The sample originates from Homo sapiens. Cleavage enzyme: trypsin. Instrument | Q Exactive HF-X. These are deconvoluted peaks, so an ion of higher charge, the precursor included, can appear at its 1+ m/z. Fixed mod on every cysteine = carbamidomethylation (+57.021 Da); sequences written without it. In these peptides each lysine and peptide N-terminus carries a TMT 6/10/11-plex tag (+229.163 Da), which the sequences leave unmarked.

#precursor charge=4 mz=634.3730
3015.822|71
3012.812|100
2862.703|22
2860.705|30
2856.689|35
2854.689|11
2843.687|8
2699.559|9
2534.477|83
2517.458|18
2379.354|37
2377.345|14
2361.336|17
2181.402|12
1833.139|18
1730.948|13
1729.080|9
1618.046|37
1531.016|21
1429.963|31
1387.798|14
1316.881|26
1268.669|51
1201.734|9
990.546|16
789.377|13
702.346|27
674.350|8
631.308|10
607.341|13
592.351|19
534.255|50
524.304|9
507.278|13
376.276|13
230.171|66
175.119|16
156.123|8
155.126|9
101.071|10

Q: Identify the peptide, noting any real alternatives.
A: SCGPASQSTLGLKGSLKR (0.99)

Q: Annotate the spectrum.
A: imm. Q 101.07, y(1) 175.12, whole tag 230.17, b(3) 534.26, b(4) 631.31, a(5) 674.35, b(5) 702.35, b(6) 789.38, y(8) 1316.88, y(9) 1429.96, y(10) 1531.02, y(11) 1618.05, y(12)-NH3 1729.08, y(13) 1833.14, precursor 2534.48